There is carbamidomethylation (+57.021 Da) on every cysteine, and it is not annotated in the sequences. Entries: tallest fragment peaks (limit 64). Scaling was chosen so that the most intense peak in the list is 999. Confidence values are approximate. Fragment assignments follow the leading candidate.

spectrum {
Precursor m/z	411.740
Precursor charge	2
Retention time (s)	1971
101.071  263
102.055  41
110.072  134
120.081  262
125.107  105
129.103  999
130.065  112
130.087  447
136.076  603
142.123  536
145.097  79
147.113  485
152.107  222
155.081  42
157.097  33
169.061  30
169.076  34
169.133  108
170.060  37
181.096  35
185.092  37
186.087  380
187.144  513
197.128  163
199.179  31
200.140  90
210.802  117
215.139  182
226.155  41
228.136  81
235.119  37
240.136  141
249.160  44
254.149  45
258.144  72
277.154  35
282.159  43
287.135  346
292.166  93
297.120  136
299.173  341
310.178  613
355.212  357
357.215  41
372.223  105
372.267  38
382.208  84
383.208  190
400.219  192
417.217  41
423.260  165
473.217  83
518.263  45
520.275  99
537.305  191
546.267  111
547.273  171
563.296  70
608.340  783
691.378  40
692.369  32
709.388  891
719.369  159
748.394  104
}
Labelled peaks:
147.113  y1
310.178  y2
423.260  y3
537.305  y4
608.340  y5
709.388  y6
215.139  b2
400.219  b4
129.103  y1-H2O
130.087  y1-NH3
292.166  y2-H2O
520.275  y4-NH3
691.378  y6-H2O
197.128  b2-H2O
382.208  b4-H2O
187.144  a2
372.223  a4
186.087  internal AN
200.140  internal NL-CO
228.136  internal NL
249.160  internal LY-CO
277.154  internal LY
287.135  internal TAN
299.173  internal ANL
136.076  imm(Y)
Assignment: LTANLYK [almost certain]
Molecular formula: C38H63N9O11
Calculated mass: 821.4647 Da
Share of listed intensity explained: 65%
Bond coverage: 6 of 6
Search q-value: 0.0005
Species: Clostridioides difficile
Observed mass: 821.465 Da
Order not shown by the fragments: none

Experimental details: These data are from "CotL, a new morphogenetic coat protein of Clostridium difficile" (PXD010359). Source organism: Clostridioides difficile 630. Sample details: strain: 630; material: spores; extract: total spore proteins, urea 8 M. Cleavage enzyme: trypsin. For these measurements the instrument was Q Exactive HF and fragmentation was done by HCD.